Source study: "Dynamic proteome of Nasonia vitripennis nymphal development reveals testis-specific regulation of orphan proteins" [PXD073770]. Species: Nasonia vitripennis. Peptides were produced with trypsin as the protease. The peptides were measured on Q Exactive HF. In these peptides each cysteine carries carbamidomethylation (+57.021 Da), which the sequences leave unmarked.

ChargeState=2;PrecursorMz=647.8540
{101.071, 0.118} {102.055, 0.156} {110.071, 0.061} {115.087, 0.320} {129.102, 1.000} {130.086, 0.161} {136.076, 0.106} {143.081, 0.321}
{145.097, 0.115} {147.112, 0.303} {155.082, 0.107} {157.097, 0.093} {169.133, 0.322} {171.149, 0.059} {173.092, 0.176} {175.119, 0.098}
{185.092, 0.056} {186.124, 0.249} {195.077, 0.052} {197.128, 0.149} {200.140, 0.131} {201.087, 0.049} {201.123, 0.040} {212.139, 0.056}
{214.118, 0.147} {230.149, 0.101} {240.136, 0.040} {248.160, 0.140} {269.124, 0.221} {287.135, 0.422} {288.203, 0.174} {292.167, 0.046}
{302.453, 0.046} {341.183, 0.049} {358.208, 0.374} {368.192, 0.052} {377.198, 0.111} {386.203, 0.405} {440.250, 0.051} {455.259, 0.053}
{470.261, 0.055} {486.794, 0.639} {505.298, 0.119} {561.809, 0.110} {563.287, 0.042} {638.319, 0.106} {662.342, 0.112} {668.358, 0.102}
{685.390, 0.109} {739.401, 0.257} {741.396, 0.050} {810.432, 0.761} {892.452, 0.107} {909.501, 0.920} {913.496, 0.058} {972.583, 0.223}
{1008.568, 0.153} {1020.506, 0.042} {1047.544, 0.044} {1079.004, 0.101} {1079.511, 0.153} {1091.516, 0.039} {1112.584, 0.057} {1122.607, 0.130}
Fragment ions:
102.055: E immonium
115.087: internal AA-CO
129.102: y1-H2O
130.086: y1-NH3
136.076: Y immonium
143.081: internal AA
145.097: a2
147.112: y1
155.082: b2-H2O
173.092: b2
186.124: internal NV-CO
214.118: internal NV
230.149: y2-H2O
248.160: y2
269.124: b3-H2O
287.135: b3
292.167: internal YK
358.208: a4
368.192: b4-H2O
377.198: y3
386.203: b4
455.259: y8^2
505.298: y4
561.809: y10^2
668.358: y5
739.401: y6
810.432: y7
909.501: y8
1008.568: y9
1047.544: b10
1122.607: y10
Suggested sequence: ATNVVAAYKETK - 99%
Elemental formula: C57H95N15O19
Calculated monoisotopic mass: 1293.6929 Da
Protein: Presequence protease, mitochondrial (100120144, A0A7M7G4T9)
Residues: 886-897
Organism: Nasonia vitripennis
Residues whose order the peaks leave open: A1-T2